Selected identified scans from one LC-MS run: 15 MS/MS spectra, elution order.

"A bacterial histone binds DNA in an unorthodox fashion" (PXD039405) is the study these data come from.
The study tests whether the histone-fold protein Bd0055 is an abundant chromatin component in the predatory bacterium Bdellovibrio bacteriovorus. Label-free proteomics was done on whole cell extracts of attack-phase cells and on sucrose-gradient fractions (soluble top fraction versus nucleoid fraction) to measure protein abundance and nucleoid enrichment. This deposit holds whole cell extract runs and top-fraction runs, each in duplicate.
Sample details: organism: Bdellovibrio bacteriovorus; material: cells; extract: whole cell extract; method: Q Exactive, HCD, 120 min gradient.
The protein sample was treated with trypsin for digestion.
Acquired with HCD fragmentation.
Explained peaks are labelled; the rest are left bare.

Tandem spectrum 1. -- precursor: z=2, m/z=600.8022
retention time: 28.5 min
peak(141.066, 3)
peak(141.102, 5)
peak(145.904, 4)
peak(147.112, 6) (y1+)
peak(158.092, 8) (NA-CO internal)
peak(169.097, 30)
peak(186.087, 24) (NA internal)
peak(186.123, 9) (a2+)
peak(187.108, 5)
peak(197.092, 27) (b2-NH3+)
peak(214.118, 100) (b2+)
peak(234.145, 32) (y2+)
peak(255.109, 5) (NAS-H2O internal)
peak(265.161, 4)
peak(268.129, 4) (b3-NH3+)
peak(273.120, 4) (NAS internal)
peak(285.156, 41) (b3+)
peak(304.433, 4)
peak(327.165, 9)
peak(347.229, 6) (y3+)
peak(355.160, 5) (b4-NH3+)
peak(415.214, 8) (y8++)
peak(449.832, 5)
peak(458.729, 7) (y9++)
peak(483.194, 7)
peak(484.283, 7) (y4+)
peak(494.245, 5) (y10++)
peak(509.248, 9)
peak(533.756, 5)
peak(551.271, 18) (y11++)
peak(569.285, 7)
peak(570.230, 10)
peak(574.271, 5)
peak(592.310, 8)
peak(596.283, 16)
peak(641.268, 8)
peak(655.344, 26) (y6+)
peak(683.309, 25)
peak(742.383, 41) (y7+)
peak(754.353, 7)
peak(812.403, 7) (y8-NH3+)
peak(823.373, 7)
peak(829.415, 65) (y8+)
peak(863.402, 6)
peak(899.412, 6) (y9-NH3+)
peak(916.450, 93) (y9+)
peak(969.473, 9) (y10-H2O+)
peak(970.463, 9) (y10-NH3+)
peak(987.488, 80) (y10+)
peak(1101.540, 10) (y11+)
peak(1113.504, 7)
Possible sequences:
* VNASSSGNHISK [99%]
Error: +0.3 ppm; Intensity explained: 77%; Bond coverage: 10 of 11; Protein match: Uncharacterized protein (Bd0161, Q6MRC7); Protein's organism: Bdellovibrio bacteriovorus

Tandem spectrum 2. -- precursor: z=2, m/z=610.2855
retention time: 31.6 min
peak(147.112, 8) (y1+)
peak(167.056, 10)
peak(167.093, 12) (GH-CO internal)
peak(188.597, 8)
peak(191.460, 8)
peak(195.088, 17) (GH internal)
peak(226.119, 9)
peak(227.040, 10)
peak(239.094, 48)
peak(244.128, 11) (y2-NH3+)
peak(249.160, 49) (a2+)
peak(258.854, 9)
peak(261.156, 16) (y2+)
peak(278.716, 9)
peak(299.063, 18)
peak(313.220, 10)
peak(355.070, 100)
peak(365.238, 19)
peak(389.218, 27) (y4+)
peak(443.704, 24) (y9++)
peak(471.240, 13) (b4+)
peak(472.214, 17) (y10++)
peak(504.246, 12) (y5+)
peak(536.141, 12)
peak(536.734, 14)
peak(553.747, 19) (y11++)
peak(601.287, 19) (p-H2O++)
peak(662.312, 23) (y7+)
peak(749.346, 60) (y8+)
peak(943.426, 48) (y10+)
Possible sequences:
* LYGHSSADGANK [90%]
Error: -5.3 ppm; Intensity explained: 57%; Bond coverage: 9 of 11

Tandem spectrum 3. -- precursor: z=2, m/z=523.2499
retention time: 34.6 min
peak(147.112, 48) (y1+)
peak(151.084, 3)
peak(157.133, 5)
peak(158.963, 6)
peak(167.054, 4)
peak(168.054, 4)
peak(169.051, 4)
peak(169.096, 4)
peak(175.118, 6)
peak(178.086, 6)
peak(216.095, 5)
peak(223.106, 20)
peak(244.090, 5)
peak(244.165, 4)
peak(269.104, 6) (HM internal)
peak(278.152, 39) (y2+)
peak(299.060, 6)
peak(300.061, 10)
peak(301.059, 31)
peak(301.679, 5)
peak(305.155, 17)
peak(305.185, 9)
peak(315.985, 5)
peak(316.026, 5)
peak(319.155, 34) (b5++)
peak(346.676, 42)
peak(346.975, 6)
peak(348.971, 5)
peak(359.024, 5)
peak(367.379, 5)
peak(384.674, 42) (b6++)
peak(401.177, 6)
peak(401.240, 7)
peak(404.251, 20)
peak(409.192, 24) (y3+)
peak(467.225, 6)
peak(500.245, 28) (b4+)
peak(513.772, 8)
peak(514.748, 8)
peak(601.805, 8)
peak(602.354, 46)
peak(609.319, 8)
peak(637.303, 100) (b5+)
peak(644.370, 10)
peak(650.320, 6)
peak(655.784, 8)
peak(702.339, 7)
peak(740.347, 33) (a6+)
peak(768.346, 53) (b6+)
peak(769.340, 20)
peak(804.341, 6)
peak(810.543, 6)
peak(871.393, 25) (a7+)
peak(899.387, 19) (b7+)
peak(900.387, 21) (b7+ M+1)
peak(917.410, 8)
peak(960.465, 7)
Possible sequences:
* IDRDHMMK [90%]
Error: +0.7 ppm; Intensity explained: 53%; Bond coverage: 4 of 7

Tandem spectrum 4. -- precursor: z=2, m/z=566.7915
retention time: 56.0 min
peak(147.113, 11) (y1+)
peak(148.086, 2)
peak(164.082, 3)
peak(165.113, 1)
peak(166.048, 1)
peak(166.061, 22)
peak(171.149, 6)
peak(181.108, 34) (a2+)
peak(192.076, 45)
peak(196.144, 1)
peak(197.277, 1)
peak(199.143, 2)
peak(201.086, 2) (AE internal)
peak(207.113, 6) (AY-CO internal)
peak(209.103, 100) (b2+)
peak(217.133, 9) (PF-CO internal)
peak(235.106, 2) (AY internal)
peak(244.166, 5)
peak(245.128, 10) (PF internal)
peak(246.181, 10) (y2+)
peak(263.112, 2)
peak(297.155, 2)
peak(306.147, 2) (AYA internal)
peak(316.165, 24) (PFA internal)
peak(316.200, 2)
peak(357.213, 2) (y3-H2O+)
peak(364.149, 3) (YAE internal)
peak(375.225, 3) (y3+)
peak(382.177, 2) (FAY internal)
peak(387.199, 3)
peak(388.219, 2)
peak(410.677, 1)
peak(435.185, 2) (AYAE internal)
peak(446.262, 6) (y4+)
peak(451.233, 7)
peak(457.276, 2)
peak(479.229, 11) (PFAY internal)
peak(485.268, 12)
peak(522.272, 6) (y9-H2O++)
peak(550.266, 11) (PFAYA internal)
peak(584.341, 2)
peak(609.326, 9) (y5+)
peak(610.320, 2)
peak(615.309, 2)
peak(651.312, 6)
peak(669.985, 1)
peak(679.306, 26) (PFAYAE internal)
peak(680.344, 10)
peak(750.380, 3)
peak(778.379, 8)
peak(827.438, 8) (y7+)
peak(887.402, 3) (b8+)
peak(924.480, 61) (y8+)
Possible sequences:
* AHPFAYAEVK [99%]
Error: -2.5 ppm; Intensity explained: 70%; Bond coverage: 7 of 9

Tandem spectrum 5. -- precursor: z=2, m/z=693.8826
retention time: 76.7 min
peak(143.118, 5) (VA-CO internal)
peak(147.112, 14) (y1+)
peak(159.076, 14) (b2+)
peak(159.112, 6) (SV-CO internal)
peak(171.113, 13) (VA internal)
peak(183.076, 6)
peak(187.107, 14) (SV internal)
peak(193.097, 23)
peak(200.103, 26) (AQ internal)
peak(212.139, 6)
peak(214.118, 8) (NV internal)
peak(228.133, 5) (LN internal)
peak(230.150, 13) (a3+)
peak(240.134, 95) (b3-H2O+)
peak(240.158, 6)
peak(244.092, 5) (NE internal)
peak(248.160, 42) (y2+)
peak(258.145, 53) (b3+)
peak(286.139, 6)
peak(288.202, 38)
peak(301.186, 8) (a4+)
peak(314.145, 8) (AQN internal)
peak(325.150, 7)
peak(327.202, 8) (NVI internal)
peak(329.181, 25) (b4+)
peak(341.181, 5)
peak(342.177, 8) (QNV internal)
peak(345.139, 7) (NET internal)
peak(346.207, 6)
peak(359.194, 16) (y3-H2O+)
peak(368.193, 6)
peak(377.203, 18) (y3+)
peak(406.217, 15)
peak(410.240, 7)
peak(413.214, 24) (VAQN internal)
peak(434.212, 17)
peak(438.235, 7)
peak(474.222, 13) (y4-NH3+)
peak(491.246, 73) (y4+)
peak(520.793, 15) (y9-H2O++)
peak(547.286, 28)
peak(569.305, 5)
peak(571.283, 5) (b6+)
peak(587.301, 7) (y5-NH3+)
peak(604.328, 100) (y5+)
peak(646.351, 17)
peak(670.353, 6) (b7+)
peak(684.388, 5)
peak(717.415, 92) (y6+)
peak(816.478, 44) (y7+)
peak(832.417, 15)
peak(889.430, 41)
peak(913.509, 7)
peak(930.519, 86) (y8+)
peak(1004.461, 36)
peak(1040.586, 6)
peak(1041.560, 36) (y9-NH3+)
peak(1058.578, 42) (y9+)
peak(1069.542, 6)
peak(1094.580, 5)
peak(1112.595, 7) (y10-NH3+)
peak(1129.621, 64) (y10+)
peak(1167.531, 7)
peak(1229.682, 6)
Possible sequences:
* ASVAQNVILNETK [99%]
Error: -0.6 ppm; Intensity explained: 75%; Bond coverage: 11 of 12; Protein match: Major outer membrane protein (Bd0427, Q6MQN4); Protein's organism: Bdellovibrio bacteriovorus

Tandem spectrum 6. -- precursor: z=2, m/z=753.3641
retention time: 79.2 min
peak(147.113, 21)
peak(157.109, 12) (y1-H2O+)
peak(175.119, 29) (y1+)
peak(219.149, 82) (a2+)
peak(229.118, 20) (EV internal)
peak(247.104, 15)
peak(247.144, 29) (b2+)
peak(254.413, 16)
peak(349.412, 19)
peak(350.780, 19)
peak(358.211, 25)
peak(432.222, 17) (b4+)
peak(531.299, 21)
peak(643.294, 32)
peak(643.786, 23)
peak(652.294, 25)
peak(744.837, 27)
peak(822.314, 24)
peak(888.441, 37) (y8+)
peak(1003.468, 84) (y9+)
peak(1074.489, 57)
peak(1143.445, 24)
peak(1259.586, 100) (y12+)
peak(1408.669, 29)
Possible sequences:
* FVANADEEVVAADR [90%]
Error: -1.4 ppm; Intensity explained: 52%; Bond coverage: 5 of 13; Protein match: Valine--tRNA ligase (valS, Q6MQK8); Protein's organism: Bdellovibrio bacteriovorus

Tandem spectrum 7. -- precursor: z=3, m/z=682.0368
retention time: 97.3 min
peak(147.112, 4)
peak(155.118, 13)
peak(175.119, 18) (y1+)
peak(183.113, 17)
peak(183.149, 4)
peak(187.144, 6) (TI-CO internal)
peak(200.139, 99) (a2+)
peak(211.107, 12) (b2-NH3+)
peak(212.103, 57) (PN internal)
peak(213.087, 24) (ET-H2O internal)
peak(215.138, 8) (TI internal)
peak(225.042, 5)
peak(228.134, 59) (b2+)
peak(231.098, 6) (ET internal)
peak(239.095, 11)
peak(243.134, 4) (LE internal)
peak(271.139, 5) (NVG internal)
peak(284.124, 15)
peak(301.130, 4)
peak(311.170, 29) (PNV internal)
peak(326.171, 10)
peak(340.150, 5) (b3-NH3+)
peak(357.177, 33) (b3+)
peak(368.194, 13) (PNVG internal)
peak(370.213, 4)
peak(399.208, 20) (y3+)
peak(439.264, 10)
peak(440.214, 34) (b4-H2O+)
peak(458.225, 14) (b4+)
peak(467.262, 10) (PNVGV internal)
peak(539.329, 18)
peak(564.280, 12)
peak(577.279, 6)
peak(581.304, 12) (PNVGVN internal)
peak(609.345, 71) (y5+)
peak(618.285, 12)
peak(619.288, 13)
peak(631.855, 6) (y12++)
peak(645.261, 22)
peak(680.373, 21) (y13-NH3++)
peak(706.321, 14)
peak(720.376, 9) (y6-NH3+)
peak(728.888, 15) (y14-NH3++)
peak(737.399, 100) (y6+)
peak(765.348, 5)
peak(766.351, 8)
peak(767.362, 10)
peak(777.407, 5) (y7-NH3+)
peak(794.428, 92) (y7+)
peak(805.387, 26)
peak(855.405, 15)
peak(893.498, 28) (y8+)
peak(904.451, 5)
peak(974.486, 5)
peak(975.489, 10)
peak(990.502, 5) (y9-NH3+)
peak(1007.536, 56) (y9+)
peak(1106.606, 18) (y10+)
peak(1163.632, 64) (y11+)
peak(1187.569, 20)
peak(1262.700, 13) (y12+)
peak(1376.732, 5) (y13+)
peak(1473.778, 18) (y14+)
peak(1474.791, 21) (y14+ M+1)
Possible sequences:
* NLETIPNVGVNVGQPISHR [99%]
Error: +1.2 ppm; Intensity explained: 77%; Bond coverage: 15 of 18; Protein match: Cation efflux system protein, AcrB/AcrD/AcrF family protein (Bd2226, Q6ML00); Protein's organism: Bdellovibrio bacteriovorus

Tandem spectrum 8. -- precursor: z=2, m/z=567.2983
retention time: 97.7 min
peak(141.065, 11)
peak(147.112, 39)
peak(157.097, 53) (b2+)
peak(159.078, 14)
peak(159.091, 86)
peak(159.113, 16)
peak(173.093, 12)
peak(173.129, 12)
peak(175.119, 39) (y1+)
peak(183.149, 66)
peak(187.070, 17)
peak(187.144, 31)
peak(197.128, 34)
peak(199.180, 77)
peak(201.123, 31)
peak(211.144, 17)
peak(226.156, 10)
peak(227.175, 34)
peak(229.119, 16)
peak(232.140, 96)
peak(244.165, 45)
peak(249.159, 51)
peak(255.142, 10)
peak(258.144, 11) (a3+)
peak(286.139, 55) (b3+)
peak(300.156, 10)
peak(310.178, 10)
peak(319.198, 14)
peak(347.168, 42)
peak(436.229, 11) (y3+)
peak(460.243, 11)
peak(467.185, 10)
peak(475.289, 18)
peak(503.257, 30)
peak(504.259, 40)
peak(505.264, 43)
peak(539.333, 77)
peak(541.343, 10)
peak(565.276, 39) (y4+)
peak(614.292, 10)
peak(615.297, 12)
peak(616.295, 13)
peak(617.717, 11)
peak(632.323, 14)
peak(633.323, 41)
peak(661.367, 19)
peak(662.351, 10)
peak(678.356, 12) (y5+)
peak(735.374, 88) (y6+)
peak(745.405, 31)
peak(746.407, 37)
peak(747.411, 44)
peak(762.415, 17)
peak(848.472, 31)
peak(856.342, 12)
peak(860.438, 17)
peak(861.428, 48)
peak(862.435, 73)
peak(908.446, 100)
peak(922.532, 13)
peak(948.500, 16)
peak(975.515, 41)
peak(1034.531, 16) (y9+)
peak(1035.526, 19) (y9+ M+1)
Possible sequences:
* VGELGIEFNR [90%]
Error: -5.0 ppm; Intensity explained: 17%; Bond coverage: 8 of 9

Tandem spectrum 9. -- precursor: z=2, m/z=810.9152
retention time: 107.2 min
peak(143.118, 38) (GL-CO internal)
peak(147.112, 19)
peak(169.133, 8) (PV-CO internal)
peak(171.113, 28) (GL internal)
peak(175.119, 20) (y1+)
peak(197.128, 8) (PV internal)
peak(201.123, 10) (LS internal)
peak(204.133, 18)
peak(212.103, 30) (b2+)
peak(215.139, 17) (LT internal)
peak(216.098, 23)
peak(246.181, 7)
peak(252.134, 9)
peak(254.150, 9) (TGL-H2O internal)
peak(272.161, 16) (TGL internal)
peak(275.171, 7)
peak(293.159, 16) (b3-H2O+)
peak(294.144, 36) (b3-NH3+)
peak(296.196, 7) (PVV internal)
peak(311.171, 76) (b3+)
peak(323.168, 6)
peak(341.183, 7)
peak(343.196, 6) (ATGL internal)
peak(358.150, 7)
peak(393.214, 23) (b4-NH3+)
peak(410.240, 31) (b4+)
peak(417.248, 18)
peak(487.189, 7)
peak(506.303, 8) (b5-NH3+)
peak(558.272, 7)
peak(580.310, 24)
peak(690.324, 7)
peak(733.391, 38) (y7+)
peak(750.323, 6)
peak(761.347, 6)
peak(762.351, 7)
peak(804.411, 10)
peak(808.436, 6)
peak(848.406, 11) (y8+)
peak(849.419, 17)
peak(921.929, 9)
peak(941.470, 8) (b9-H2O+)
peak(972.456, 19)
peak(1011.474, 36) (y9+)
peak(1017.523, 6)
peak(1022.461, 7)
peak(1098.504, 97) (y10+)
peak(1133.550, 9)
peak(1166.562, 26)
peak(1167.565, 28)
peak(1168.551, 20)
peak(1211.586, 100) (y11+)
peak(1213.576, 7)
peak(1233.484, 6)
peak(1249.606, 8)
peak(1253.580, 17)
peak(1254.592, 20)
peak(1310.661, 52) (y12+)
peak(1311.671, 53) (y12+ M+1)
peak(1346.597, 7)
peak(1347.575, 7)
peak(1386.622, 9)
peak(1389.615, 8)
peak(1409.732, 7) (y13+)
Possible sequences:
* NPVVLSYDATGLTDR [99%]
Error: +0.2 ppm; Intensity explained: 65%; Bond coverage: 8 of 14; Protein match: Peptidase C1A papain C-terminal domain-containing protein (Bd3247, Q6MIB8); Protein's organism: Bdellovibrio bacteriovorus

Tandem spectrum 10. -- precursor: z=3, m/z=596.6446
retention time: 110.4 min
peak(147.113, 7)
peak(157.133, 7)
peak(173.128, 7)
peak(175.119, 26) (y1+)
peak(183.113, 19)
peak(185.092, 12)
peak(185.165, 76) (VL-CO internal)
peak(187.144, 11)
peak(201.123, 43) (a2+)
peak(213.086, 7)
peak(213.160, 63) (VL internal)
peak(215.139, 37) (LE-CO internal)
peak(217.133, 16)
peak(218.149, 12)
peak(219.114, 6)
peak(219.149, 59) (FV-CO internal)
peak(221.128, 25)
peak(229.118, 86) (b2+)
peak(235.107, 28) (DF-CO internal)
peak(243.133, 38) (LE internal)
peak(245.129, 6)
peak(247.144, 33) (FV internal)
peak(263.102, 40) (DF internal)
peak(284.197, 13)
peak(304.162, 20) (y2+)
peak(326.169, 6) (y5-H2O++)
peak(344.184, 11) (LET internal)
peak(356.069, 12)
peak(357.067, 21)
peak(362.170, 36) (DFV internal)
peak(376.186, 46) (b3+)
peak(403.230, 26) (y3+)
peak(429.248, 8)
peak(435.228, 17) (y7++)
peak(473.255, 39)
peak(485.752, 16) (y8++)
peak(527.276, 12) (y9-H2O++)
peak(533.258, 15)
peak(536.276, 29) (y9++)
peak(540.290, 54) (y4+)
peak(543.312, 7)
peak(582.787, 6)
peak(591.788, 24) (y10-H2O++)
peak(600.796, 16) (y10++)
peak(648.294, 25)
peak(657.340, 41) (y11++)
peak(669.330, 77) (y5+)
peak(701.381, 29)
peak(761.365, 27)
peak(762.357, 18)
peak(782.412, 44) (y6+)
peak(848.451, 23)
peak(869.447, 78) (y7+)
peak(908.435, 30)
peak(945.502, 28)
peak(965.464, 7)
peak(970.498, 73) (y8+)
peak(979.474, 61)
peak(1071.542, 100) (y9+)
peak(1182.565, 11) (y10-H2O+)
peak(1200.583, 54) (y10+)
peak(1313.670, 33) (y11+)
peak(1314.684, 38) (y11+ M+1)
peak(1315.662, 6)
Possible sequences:
* IDFVLETTSIEHVER [99%]
Error: +1.0 ppm; Intensity explained: 73%; Bond coverage: 13 of 14

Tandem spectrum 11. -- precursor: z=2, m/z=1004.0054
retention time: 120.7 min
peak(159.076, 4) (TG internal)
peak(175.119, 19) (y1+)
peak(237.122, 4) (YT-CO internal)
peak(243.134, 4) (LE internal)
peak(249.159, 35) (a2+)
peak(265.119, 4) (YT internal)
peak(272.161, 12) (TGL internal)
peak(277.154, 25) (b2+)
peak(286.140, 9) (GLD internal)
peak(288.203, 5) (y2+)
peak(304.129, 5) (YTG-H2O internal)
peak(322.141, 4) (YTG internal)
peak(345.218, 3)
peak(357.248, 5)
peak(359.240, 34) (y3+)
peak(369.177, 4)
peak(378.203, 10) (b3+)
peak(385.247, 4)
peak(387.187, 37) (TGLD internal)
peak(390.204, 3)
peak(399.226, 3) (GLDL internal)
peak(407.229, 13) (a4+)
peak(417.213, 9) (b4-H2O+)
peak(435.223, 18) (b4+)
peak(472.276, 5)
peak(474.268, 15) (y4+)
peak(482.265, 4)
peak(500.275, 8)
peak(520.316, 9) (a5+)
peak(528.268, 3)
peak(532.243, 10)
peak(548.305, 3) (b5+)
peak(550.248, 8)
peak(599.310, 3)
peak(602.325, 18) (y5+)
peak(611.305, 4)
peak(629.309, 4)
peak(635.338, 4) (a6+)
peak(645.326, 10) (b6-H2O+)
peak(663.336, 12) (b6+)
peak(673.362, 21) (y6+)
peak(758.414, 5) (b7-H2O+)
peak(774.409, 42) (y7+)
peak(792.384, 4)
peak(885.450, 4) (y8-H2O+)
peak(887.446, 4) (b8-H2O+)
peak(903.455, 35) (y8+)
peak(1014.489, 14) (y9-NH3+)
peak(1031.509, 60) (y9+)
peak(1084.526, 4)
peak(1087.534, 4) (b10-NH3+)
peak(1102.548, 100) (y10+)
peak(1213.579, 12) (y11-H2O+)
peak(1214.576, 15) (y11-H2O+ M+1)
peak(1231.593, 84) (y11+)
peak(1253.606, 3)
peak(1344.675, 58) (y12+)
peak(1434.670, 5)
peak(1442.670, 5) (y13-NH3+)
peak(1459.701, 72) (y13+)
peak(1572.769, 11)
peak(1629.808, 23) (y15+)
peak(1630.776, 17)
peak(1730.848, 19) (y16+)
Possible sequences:
* IYTGLDLEAQETAQDALR [99%]
Error: +0.3 ppm; Intensity explained: 89%; Bond coverage: 16 of 17; Protein match: Penicillin-binding protein 1B (B9G79_02675, A0A1Z3N507); Protein's organism: Bdellovibrio bacteriovorus

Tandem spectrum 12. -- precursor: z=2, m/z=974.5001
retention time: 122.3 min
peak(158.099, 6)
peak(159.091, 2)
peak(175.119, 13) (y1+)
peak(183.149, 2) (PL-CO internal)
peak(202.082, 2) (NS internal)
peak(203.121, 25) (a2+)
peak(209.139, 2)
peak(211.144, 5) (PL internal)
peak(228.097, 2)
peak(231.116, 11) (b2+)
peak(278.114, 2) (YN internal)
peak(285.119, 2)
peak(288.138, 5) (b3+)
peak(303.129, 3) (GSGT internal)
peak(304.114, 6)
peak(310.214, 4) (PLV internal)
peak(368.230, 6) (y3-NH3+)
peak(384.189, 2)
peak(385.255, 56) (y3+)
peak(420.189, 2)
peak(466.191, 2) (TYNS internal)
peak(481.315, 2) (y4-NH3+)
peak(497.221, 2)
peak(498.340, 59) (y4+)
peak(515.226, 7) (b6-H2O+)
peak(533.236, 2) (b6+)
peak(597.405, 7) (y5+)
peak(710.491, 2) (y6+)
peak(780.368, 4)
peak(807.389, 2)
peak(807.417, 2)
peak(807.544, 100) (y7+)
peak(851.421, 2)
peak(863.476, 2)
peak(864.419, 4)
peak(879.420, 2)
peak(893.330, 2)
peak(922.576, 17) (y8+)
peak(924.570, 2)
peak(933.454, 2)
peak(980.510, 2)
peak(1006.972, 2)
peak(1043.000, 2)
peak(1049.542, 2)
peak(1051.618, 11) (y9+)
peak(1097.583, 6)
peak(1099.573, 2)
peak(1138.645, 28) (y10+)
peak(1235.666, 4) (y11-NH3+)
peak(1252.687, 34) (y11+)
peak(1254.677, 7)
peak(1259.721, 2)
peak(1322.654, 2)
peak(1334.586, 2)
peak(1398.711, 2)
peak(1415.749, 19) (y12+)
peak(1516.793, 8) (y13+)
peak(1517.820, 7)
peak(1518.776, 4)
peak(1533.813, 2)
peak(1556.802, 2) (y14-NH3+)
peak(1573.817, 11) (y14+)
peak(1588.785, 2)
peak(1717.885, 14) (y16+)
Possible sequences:
* MVGSGTYNSEDPLVLPIR [99%]
Error: +4.4 ppm; Intensity explained: 83%; Bond coverage: 15 of 17; Protein match: Stress response protein (B9G79_17175, A0A1Z3NCK0); Protein's organism: Bdellovibrio bacteriovorus

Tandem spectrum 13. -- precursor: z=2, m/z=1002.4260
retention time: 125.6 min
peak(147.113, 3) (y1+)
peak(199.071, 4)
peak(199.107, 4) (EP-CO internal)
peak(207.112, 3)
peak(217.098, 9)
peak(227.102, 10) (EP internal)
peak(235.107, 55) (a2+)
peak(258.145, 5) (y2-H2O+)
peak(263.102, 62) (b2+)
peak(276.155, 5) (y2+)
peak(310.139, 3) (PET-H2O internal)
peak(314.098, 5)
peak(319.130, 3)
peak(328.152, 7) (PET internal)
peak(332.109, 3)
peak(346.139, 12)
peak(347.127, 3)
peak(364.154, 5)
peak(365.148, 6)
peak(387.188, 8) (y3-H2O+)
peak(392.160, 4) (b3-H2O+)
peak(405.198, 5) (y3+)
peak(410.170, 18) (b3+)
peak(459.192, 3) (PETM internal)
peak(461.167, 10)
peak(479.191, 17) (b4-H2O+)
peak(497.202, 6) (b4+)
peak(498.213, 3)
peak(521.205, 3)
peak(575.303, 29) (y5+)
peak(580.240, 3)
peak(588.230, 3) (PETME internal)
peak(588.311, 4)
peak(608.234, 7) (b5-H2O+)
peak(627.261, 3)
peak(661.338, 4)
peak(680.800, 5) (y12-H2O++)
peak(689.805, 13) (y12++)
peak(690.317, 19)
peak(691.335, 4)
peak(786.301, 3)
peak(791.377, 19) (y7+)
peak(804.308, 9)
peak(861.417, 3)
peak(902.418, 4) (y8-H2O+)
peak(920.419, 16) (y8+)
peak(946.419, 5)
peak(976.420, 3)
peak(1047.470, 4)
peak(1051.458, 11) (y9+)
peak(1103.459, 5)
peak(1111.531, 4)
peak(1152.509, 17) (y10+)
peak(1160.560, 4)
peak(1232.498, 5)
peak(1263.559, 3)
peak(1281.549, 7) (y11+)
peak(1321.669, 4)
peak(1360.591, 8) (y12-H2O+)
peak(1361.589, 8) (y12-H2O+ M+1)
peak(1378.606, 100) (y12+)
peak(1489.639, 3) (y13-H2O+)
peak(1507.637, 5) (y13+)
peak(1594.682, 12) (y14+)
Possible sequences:
* DFFSEPETMETDGLEEK [99%]
Error: +1.0 ppm; Intensity explained: 75%; Bond coverage: 13 of 16

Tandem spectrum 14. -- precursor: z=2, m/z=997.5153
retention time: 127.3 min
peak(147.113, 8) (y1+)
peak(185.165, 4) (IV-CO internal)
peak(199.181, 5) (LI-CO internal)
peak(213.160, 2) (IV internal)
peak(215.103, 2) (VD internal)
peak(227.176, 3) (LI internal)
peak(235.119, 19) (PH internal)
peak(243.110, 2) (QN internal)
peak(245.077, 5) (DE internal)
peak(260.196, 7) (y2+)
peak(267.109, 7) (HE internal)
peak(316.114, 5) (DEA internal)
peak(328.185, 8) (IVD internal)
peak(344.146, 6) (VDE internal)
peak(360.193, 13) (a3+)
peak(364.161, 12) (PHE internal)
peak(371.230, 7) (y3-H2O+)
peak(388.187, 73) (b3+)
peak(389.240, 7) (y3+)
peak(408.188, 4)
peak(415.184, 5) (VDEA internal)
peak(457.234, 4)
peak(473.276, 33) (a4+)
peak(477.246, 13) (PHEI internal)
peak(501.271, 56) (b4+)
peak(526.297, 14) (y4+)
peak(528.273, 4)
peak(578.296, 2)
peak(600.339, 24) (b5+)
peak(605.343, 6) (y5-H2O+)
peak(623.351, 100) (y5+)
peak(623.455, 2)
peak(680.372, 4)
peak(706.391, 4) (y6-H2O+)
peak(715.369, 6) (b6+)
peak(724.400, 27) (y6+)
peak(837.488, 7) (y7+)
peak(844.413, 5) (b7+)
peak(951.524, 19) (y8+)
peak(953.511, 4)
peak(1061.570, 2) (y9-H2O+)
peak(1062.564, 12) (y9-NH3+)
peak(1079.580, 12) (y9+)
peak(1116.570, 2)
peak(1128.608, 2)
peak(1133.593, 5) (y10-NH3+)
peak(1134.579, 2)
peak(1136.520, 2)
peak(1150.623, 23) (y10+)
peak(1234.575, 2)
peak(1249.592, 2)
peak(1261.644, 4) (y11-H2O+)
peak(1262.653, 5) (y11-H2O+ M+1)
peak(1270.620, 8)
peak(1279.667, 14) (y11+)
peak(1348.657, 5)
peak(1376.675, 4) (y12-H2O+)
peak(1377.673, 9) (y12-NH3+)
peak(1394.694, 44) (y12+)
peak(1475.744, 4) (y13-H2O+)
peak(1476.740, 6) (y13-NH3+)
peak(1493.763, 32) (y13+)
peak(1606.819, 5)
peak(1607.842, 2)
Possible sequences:
* [-17.0265]-QYLIVDEAQNLTPHEIK [99%]
Error: +0.2 ppm; Intensity explained: 92%; Bond coverage: 14 of 16

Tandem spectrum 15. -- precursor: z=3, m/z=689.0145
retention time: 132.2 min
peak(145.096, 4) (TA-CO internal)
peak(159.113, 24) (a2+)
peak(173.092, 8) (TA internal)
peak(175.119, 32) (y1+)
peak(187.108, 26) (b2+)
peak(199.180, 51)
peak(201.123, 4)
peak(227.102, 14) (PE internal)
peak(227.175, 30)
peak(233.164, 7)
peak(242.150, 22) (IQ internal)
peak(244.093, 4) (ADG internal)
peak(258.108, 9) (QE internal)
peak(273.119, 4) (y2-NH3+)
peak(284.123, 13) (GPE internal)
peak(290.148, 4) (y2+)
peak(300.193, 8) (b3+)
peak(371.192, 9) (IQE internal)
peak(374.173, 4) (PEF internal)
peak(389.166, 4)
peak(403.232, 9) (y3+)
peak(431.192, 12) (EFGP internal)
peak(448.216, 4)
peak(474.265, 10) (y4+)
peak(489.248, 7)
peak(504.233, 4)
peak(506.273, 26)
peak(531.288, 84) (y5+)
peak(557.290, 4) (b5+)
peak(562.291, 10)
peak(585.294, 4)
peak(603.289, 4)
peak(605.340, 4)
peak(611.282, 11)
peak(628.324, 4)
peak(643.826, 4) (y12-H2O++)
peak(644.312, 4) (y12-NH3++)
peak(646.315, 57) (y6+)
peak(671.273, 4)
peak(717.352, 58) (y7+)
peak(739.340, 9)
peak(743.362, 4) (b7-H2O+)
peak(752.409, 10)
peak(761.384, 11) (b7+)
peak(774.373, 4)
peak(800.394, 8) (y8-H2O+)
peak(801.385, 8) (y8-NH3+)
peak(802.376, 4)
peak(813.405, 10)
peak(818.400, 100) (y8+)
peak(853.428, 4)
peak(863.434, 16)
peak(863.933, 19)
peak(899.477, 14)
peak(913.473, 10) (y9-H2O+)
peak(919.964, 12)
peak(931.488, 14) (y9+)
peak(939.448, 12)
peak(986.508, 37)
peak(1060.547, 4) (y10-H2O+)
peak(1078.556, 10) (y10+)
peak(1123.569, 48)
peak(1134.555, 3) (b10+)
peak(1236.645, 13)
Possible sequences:
* SVIQEFGPEFLTADGALDR [99%]
Error: +2.6 ppm; Intensity explained: 61%; Bond coverage: 14 of 18; Protein match: Dephospho-CoA kinase (coaE, Q6MIK8); Protein's organism: Bdellovibrio bacteriovorus
Likely interfering peptide: ILLTSSDVIHSFFVPSFR, charge 3, m/z 689.04; its peaks: b2+ 227.175, y4+ 506.273, y5+ 605.340, y6+ 752.409, y7+ 899.477, y8+ 986.508, y9+ 1123.569, y10+ 1236.645